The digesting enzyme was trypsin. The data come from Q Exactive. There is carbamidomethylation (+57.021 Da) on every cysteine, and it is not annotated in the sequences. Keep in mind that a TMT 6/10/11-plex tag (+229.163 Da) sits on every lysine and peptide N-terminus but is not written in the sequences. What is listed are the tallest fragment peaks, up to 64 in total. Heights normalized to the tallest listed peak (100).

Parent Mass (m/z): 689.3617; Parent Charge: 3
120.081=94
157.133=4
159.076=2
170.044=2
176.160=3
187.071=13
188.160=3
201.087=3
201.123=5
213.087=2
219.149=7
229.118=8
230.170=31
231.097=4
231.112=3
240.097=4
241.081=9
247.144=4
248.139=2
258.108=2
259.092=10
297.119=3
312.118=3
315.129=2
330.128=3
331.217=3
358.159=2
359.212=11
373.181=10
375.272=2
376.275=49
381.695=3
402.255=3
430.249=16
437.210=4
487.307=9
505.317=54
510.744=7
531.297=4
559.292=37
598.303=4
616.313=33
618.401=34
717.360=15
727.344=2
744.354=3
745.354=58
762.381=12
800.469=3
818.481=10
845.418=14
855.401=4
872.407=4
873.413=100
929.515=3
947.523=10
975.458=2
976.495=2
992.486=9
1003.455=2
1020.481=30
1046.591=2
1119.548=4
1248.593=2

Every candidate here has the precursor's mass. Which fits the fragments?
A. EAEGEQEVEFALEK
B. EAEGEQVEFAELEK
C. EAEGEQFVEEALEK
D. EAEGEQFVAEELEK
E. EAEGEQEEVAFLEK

C
In terms of matched b and y ions, the counts are 9 for A, 11 for B, 15 for C, 13 for D and 9 for E.

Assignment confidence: 0.99
Peak annotations: 120.081 is F immonium | 159.076 is EG-CO internal | 187.071 is EG internal | 201.087 is AE internal | 201.123 is VE-CO internal | 219.149 is FV-CO internal | 229.118 is VE internal | 230.170 is whole tag | 231.097 is EE-CO internal | 240.097 is EQ-H2O internal | 241.081 is EE-H2O internal | 247.144 is FV internal | 258.108 is EQ internal | 259.092 is EE internal | 297.119 is GEQ-H2O internal | 312.118 is EEA-H2O internal | 315.129 is GEQ internal | 330.128 is EEA internal | 331.217 is a1 | 358.159 is VEE internal | 359.212 is b1 | 376.275 is y1 | 402.255 is a2 | 430.249 is b2 | 487.307 is y2-H2O | 505.317 is y2 | 531.297 is a3 | 559.292 is b3 | 598.303 is b4-H2O | 616.313 is b4 | 618.401 is y3 | 717.360 is a5 | 727.344 is b5-H2O | 745.354 is b5 | 800.469 is y5-H2O | 818.481 is y5 | 845.418 is a6 | 855.401 is b6-H2O | 873.413 is b6 | 929.515 is y6-H2O | 947.523 is y6 | 992.486 is a7 | 1003.455 is b7-NH3 | 1020.481 is b7 | 1046.591 is y7 | 1119.548 is b8 | 1248.593 is b9